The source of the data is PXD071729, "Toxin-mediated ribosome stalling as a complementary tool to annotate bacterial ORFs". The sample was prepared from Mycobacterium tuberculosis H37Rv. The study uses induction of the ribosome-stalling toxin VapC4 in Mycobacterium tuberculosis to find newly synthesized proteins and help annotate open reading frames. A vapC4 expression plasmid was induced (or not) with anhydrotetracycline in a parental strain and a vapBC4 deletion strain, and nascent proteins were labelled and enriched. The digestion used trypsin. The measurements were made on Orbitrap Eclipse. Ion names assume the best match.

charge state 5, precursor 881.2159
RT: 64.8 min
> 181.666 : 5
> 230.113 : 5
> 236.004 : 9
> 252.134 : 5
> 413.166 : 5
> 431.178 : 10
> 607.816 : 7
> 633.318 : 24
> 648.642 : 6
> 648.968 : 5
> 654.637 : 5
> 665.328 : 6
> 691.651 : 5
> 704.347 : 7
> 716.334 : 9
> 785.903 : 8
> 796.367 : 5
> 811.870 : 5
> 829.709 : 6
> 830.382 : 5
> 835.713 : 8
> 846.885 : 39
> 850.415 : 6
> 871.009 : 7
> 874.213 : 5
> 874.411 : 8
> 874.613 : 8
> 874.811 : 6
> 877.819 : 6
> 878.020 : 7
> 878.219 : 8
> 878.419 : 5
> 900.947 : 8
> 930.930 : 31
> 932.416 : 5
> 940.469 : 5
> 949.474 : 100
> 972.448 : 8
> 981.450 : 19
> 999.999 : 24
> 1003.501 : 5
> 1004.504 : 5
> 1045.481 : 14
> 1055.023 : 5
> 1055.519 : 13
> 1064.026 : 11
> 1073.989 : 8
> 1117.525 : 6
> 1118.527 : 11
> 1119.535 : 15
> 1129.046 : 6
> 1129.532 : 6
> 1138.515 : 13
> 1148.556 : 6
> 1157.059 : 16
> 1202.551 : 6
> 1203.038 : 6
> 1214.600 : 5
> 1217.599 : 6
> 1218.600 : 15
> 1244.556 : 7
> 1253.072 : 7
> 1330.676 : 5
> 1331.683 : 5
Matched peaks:
mz,ion
607.816,y10^2+
665.328,y11^2+
785.903,y13^2+
850.415,y14^2+
900.947,y15^2+
949.474,y16^2+
633.318,y16^3+
999.999,y17^2+
1064.026,y18^2+
1157.059,y20^2+
796.367,b7
846.885,b16^2+
930.930,b18^2+
981.450,b19^2+
654.637,b19^3+
1045.481,b20^2+
1073.989,b21^2+
716.334,b21^3+
1138.515,b22^2+
1202.551,b23^2+
1253.072,b24^2+
835.713,b24^3+
940.469,y16-18^2+
1055.023,y18-18^2+
1055.519,y18-17^2+
1119.535,y19-18^2+
1148.556,y20-17^2+
972.448,b19-18^2+
1244.556,b24-17^2+
877.819,precursor-17^5+
230.113,internal-TQ
878.020,precursor-17^5+ isotope
878.219,precursor-17^5+ 2nd isotope
878.419,precursor-17^5+ 3rd isotope
Rank 1: SAQEHDKGDRPPSSEAPATQGEQTPTEQIDSQSQQVRPER [0.90]
Modified residues: none; Molecular formula: C178H285N59O72; Theoretical neutral mass: 4401.0454 Da; Precursor error: -0.5 ppm; Intensity explained: 71%; Bond coverage: 14 of 39; Protein: Transcription termination factor Rho (rho, P9WHF3); Location: 85-124; Neutral mass: 4401.043 Da; Order not fixed by the main ion series: S1-K7, G8-A16, P17-A18, Q28-I29, S31-R40